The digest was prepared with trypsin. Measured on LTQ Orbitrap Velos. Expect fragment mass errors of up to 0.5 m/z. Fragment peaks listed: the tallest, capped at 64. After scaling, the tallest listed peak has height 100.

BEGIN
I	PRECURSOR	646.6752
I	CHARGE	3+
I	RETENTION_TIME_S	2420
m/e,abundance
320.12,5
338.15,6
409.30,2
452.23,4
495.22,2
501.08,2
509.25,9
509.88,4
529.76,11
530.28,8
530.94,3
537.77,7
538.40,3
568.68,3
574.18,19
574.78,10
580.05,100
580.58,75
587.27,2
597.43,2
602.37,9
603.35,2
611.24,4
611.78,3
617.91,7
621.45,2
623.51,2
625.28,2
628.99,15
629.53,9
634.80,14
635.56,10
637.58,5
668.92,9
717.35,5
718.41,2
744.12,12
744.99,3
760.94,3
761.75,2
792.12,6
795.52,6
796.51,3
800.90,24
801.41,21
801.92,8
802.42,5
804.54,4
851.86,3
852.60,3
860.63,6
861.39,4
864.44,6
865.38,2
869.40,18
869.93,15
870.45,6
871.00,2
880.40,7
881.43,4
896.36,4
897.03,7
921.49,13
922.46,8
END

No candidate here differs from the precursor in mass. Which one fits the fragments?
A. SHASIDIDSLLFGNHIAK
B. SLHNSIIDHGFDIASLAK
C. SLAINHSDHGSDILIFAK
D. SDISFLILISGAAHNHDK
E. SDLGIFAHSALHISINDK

B
Matched b and y ions per candidate: 5 for A, 20 for B, 4 for C, 2 for D and 3 for E.

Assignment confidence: secure
Labelled peaks: 338.15 (b3), 452.23 (b4), 509.25 (b9^2), 529.76 (y10^2), 580.05 (y16^3), 602.37 (y6), 603.35 (y6 iso1), 634.80 (y12-18^2), 668.92 (b12^2), 717.35 (y7), 718.41 (y7 iso1), 744.12 (y14^2), 800.90 (y15^2), 864.44 (y8), 865.38 (y8 iso1), 869.40 (y16^2), 880.40 (b8), 881.43 (b8 iso1), 921.49 (y9), 922.46 (y9 iso1)